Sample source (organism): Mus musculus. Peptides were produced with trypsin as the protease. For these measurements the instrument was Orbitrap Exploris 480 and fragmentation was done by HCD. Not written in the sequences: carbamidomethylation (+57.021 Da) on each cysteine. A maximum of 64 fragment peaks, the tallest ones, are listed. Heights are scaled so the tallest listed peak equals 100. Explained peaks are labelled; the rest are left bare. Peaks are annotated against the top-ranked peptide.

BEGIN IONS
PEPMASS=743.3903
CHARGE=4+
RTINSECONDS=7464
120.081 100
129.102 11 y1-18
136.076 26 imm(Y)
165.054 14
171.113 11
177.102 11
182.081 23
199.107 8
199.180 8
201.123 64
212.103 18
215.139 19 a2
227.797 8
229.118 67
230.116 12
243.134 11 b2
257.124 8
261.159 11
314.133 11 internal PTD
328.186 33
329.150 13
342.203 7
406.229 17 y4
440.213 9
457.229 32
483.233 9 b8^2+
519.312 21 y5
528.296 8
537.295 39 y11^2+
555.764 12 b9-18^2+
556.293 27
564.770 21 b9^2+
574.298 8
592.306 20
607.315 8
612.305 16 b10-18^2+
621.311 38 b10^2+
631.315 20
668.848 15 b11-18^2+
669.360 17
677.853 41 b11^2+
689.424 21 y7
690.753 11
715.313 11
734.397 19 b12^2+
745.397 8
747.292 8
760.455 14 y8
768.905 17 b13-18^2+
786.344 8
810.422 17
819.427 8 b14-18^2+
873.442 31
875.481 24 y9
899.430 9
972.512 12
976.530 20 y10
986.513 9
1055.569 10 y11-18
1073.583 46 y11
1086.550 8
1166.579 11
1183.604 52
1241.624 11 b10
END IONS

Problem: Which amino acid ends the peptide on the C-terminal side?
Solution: K (lysine).

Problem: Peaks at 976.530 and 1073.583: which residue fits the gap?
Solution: The residue mass of proline (P) is 97.053, which matches the gap of 97.053.

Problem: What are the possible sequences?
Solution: EIDKNDHLYILLSTLEPTDAGILGTTK 90%
Likely co-fragmented peptide: DIVEVLFTQPNVELNQQNK (3+), giving 229.118 [b2], 328.186 [b3], 457.229 [b4], 556.293 [b5], 631.315 [y5], 873.442 [y7], 972.512 [y8], 1086.550 [y9], 1183.604 [y10]